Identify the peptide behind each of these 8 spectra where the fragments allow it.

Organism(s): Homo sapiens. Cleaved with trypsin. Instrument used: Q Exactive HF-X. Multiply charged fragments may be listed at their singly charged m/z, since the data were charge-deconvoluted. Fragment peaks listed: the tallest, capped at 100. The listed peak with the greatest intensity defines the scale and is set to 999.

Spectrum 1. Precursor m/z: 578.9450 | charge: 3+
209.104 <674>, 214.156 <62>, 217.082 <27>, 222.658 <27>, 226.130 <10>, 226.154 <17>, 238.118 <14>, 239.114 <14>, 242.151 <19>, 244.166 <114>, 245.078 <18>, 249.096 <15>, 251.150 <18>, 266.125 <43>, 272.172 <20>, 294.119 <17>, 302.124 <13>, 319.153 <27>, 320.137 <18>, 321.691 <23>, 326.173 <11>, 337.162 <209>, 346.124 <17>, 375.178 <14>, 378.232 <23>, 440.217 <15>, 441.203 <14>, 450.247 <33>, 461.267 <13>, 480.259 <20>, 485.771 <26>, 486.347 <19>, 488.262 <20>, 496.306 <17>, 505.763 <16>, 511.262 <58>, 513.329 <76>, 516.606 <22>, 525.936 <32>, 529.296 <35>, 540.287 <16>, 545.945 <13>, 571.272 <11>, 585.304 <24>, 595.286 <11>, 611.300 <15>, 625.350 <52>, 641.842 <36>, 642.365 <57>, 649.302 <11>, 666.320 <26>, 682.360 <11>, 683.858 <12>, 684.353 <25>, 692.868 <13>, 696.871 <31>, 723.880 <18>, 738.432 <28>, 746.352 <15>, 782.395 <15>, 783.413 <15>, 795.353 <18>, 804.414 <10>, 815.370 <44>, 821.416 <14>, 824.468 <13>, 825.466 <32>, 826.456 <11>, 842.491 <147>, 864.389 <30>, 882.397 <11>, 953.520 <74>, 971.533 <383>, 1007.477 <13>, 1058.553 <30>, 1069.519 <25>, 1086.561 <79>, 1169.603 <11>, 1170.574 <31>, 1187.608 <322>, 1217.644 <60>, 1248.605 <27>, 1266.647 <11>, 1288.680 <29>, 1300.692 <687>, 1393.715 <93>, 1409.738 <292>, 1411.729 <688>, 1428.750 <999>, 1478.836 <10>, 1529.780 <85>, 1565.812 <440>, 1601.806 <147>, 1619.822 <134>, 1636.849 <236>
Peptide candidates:
  AHQITDESLES(+79.97)TR(+6.02)R(+6.02), 80%
  AHQITDESLEST(+79.97)R(+6.02)R(+6.02), 20%
Protein: Synaptosomal-associated protein 23 (SNAP23, O00161)
Species: Homo sapiens
Marked peaks under the best match:
mz,ion
209.104,b2
214.156,internal QI-CO
217.082,internal TD
222.658,y3++
242.151,internal QI
245.078,internal DE
266.125,internal HQ
319.153,b3-H2O
320.137,b3-NH3
321.691,y5-H3PO4++
337.162,b3
346.124,internal TDE
378.232,y6-H3PO4++
450.247,b4
480.259,internal HQIT
513.329,y4-H3PO4
666.320,b6
783.413,y13-H3PO4++
842.491,y7-H3PO4
864.389,b8-H2O
882.397,b8
971.533,y8-H3PO4
1069.519,y8
1086.561,y9-H3PO4
1187.608,y10-H3PO4
1300.692,y11-H3PO4
1428.750,y12-H3PO4
1565.812,y13-H3PO4

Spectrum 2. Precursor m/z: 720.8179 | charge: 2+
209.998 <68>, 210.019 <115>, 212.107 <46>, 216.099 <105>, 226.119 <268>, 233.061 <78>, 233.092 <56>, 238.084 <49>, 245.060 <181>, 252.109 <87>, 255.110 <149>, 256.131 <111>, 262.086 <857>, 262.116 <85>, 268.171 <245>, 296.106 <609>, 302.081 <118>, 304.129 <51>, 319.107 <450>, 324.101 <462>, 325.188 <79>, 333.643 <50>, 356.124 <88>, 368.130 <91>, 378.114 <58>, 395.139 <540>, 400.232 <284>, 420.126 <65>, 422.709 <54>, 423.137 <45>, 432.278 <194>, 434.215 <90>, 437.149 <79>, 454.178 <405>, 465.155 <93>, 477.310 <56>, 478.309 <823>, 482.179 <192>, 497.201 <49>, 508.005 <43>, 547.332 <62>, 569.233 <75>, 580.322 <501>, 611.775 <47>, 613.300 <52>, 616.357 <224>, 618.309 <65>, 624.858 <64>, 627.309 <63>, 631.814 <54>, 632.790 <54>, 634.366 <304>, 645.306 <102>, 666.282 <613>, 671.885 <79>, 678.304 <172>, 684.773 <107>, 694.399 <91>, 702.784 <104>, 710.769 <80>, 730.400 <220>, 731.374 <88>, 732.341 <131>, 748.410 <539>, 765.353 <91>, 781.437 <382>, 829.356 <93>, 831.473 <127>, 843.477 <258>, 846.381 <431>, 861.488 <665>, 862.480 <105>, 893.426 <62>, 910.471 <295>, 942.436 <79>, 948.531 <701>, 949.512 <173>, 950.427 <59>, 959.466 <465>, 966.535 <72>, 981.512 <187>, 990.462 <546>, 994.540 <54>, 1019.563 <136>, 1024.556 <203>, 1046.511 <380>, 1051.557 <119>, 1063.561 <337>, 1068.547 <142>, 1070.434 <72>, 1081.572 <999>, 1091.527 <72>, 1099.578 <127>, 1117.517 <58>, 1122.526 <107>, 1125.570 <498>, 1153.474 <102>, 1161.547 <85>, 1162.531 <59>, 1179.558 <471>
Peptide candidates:
  NM(+15.99)GYLNSS(+79.97)PLSR(+6.02), 98%
Molecular formula: C50[13C]6H92N17O23PS
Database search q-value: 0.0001
Protein: Cilia- and flagella-associated protein 97 (CFAP97, Q9P2B7)
Species: Homo sapiens
Stretches of unproven order: N1-M2, P9-L10, S11-R12
Marked peaks:
mz,ion
245.060,b2-NH3
255.110,b3-CH4SO
262.086,b2
268.171,y2
302.081,b3-NH3
319.107,b3
368.130,internal M(+15.99)GY
478.309,y4
547.332,y5-H3PO4
634.366,y6-H3PO4
645.306,y5
732.341,y6
748.410,y7-H3PO4
829.356,y7-NH3
846.381,y7
861.488,y8-H3PO4
942.436,y8-NH3
959.466,y8
1024.556,y9-H3PO4
1081.572,y10-H3PO4
1122.526,y9
1161.547,y10-H2O
1162.531,b11-H3PO4
1179.558,y10

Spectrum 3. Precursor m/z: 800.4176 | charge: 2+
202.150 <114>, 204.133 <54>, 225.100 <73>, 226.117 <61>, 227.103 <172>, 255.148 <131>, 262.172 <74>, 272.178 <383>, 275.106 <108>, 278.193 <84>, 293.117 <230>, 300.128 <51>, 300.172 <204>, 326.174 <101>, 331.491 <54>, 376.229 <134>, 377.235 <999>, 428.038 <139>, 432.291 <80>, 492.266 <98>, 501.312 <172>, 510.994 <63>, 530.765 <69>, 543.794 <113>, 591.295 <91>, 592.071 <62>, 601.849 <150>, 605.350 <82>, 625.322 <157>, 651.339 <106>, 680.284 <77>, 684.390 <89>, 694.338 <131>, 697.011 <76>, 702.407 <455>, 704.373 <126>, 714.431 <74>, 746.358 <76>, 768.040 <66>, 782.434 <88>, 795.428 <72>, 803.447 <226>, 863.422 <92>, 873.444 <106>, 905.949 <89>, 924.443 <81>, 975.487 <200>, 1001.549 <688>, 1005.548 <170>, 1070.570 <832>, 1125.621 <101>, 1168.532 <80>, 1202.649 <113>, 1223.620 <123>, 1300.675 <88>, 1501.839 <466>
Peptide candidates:
  WLK(+4.03)S(+79.97)PTTPIDPEK(+4.03), 99%
Molecular formula: C70H103[2H]8N16O24P
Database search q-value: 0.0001
Protein: Calmodulin-regulated spectrin-associated protein 2 (CAMSAP2, Q08AD1)
Species: Homo sapiens
Stretches of unproven order: W1-L2, P5-T6, P11-K13
Marked peaks:
mz,ion
227.103,internal PE
262.172,y2-H2O
272.178,a2
300.128,internal K(+4.03)S(+79.97)
300.172,b2
326.174,internal PID
377.235,y3
432.291,b3
492.266,y4
501.312,b4-H3PO4
601.849,y11-H3PO4++
605.350,y5
625.322,internal PTTPID
684.390,y6-H2O
702.407,y6
803.447,y7
1001.549,y9
1070.570,y10-H3PO4
1125.621,b10-H3PO4
1168.532,y10
1223.620,b10
1300.675,y11

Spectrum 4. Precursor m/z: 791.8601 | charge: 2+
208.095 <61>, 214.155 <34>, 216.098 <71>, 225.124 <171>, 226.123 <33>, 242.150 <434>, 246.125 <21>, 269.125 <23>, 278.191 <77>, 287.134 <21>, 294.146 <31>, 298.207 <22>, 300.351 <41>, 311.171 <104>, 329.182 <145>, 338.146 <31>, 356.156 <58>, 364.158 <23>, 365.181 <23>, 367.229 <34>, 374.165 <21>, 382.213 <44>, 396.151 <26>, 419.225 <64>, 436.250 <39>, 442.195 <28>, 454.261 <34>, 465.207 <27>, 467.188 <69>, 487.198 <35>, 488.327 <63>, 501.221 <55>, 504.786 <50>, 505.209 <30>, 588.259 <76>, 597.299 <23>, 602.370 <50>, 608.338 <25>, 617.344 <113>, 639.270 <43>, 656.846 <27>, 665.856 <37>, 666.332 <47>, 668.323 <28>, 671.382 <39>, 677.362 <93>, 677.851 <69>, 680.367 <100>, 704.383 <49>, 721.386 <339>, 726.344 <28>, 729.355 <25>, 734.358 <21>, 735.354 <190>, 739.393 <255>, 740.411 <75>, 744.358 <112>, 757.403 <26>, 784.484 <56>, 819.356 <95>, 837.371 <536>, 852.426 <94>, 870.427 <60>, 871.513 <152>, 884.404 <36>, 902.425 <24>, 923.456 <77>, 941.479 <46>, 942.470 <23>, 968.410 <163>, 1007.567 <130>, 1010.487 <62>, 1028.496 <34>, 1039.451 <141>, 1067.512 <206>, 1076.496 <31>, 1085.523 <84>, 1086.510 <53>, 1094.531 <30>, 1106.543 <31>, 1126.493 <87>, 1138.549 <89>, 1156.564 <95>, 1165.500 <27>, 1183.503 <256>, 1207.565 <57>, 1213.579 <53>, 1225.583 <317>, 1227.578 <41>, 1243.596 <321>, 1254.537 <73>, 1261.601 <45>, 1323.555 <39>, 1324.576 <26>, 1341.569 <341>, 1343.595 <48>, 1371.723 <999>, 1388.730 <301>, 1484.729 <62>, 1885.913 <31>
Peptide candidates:
  LQSAGSAMPTSSS(+79.97)FK(+4.03), 95%
Molecular formula: C63H100[2H]4N17O26PS
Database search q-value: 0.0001
Protein: Centrosomal protein of 170 kDa (CEP170, Q5SW79)
Species: Homo sapiens
Stretches of unproven order: L1-Q2, G5-S6, P9-T10, F14-K15
Marked peaks:
mz,ion
214.155,a2
216.098,internal QS
225.124,b2-NH3
242.150,b2
269.125,internal QSA-H2O
287.134,internal QSA
298.207,y2
311.171,b3-H2O
329.182,b3
367.229,y3-H3PO4
382.213,b4-H2O
454.261,y4-H3PO4
465.207,y3
597.299,b7-H2O
639.270,y5
739.393,y7-H3PO4
819.356,y7-H2O
837.371,y7
870.427,y8-H3PO4
941.479,y9-H3PO4
968.410,y8
1028.496,y10-H3PO4
1039.451,y9
1085.523,y11-H3PO4
1156.564,y12-H3PO4
1165.500,y11-H2O
1183.503,y11
1243.596,y13-H3PO4
1254.537,y12
1323.555,y13-H2O
1341.569,y13

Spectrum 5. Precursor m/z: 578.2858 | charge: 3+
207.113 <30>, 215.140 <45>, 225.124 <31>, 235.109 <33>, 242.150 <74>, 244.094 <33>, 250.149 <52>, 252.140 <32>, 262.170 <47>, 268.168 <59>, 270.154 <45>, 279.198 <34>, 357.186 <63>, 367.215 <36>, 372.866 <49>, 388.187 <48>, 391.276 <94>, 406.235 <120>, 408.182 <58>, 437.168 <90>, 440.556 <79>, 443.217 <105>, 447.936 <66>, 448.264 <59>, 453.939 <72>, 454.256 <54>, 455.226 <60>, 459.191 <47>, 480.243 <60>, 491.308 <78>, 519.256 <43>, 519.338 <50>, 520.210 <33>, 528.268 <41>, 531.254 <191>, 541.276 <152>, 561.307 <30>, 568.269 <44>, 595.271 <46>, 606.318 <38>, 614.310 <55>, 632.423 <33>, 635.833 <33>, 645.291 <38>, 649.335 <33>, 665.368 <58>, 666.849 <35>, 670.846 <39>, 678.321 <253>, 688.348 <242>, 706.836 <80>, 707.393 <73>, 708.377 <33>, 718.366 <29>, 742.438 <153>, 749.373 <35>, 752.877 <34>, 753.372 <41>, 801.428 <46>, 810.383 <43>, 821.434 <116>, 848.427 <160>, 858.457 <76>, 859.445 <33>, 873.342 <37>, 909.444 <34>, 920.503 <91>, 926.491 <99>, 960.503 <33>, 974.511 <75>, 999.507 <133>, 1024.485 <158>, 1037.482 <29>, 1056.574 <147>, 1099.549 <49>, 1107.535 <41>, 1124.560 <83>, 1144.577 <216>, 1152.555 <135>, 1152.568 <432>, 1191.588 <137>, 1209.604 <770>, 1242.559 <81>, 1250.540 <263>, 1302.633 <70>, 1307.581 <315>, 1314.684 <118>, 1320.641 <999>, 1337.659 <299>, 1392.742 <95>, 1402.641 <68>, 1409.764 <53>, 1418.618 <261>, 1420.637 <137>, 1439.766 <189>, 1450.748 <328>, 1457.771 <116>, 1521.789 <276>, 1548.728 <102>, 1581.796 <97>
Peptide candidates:
  LAIQGPEDS(+79.97)PSR(+6.02)QSR(+6.02), 95%
Molecular formula: C55[13C]12H114N23O28P
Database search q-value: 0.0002
Protein: Myeloid leukemia factor 2 (MLF2, Q15773)
Species: Homo sapiens
Stretches of unproven order: I3-Q4, P6-D8, P10-Q13, S14-R15
Marked peaks:
mz,ion
268.168,y2
406.235,y7-H3PO4++
455.226,y7++
528.268,y9-H3PO4++
645.291,y11-H2O++
742.438,y6
810.383,y14++
909.444,y7
926.491,y8-H3PO4
1152.568,y10-H3PO4
1209.604,y11-H3PO4
1250.540,y10
1307.581,y11
1337.659,y12-H3PO4
1418.618,y12-NH3
1450.748,y13-H3PO4
1521.789,y14-H3PO4
1548.728,y13

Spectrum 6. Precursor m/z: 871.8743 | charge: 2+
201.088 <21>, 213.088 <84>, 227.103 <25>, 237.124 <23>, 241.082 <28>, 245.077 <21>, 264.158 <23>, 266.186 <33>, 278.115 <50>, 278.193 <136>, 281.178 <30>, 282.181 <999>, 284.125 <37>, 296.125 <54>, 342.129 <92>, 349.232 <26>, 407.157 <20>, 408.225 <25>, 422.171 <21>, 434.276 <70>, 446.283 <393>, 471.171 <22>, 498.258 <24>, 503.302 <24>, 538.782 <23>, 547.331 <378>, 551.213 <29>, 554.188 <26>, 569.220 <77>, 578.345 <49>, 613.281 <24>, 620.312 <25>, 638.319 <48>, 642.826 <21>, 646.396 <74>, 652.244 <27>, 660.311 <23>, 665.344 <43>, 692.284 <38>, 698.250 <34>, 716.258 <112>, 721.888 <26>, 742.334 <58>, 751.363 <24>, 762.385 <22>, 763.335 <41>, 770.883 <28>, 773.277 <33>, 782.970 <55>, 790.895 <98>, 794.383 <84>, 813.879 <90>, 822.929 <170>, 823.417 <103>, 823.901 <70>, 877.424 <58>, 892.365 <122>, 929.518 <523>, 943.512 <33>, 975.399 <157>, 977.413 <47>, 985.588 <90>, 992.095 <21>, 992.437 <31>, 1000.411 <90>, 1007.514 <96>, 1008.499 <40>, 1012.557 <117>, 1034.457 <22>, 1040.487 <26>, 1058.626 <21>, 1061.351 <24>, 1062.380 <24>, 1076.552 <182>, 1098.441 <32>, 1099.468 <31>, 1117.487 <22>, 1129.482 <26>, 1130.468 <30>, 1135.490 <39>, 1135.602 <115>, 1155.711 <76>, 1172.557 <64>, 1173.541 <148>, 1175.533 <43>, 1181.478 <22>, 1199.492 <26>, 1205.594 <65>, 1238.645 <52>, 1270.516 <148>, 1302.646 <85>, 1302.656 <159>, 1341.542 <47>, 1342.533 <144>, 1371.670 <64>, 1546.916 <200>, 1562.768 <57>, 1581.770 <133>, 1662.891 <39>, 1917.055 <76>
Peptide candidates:
  GSES(+79.97)PEM(+15.99)GPEVTPAPR(+6.02), 98%
Molecular formula: C62[13C]6H110N19O30PS
Protein: DNA-binding protein RFX5 (RFX5, P48382)
Species: Homo sapiens
Stretches of unproven order: G1-S4, G8-E10, P15-R16
Marked peaks:
mz,ion
278.193,y2
284.125,internal GPE
349.232,y3
446.283,y4
538.782,y10++
547.331,y5
569.220,b6-H3PO4
642.826,y12-H2O++
646.396,y6
716.258,b7-H3PO4
773.277,b8-H3PO4
794.383,y15-H3PO4++
929.518,y9
1012.557,y10-CH4SO
1076.552,y10
1098.441,b11-H3PO4
1199.492,b12-H3PO4
1205.594,y11
1238.645,y12-CH4SO
1302.646,y12
1371.670,y13-H3PO4

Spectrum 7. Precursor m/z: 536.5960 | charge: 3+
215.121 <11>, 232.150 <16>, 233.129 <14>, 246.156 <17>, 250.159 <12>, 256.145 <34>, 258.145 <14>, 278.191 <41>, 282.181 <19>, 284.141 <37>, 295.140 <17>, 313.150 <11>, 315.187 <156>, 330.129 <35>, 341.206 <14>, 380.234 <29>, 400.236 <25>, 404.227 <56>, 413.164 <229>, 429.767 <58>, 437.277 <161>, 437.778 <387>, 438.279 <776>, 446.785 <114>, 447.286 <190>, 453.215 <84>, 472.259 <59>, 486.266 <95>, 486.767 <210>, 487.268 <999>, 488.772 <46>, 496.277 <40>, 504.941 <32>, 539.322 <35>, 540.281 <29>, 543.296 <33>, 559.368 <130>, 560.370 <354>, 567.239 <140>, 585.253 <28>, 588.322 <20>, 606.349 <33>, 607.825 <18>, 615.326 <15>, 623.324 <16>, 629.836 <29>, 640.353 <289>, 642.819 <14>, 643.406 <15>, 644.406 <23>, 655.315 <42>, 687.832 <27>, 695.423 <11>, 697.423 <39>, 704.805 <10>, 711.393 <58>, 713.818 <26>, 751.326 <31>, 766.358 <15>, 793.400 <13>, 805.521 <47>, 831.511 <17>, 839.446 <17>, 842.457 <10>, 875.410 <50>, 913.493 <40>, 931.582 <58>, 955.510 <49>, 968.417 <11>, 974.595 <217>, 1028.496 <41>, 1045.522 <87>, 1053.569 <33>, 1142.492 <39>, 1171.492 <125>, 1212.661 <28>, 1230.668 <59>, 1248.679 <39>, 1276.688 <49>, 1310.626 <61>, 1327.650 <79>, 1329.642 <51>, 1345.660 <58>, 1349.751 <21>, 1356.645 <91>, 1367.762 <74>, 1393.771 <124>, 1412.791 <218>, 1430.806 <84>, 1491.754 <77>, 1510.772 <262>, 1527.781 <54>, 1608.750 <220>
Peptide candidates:
  R(+6.02)S(+79.97)PASPSQAPYAQR(+6.02), 90%
  R(+6.02)SPAS(+79.97)PSQAPYAQR(+6.02), 5%
Molecular formula: C52[13C]12H103N22O24P
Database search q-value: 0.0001
Protein: Cytoplasmic polyadenylation element-binding protein 3 (CPEB3, Q8NE35)
Species: Homo sapiens
Stretches of unproven order: R1-S2, P3-S5, P6-S7, A12-R14
Marked peaks under the best match:
mz,ion
232.150,b2-H3PO4
295.140,internal PSQ-H2O
313.150,internal PSQ
330.129,b2
380.234,y3
400.236,b4-H3PO4
487.268,b5-H3PO4
543.296,y4
567.239,b5-H2O
585.253,b5
623.324,y5-NH3
640.353,y5
711.393,y6
751.326,b7-H2O
839.446,y7
968.417,b9
1329.642,b13-H3PO4

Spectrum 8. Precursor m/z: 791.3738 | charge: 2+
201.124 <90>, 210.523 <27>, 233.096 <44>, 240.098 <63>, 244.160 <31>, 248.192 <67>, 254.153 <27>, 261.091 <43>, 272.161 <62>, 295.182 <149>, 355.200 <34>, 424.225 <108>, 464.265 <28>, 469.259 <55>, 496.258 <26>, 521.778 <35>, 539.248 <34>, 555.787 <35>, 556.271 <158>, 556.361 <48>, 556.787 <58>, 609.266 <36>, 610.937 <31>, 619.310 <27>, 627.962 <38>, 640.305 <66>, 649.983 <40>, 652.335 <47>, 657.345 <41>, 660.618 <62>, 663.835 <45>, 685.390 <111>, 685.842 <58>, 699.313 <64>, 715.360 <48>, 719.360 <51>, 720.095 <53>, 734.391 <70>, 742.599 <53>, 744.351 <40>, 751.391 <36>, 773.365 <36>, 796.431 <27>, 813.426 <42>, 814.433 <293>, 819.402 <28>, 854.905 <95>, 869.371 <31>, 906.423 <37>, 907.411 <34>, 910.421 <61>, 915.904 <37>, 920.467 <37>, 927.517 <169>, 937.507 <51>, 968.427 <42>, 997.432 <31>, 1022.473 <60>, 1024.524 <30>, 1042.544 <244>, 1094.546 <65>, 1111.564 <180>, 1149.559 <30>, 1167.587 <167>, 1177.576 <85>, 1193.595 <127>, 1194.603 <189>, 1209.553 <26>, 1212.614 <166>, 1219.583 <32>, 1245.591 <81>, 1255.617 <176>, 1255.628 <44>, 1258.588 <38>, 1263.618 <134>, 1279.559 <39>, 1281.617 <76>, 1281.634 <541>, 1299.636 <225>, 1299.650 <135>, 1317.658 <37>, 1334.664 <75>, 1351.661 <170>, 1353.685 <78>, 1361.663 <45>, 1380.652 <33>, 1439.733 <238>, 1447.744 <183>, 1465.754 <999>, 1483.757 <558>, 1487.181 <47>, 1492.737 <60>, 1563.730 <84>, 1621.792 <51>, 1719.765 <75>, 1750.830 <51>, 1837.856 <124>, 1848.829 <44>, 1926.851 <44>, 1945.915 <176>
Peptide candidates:
  LASTS(+79.97)DIEEK(+4.03)ENR(+6.02), 98%
Molecular formula: C54[13C]6H99[2H]4N18O29P
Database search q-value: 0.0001
Protein: Protein phosphatase 1 regulatory subunit 12A (PPP1R12A, O14974)
Species: Homo sapiens
Stretches of unproven order: L1-A2, E9-K10, N12-R13
Marked peaks:
mz,ion
254.153,b3-H2O
272.161,b3
295.182,y2
355.200,b4-H2O
424.225,y3
464.265,y7++
521.778,y8++
685.390,y5
685.842,y12-H3PO4++
699.313,y11++
796.431,y6-H2O
814.433,y6
927.517,y7
1024.524,y8-H2O
1042.544,y8
1111.564,y9-H3PO4
1209.553,y9
1212.614,y10-H3PO4
1299.636,y11-H3PO4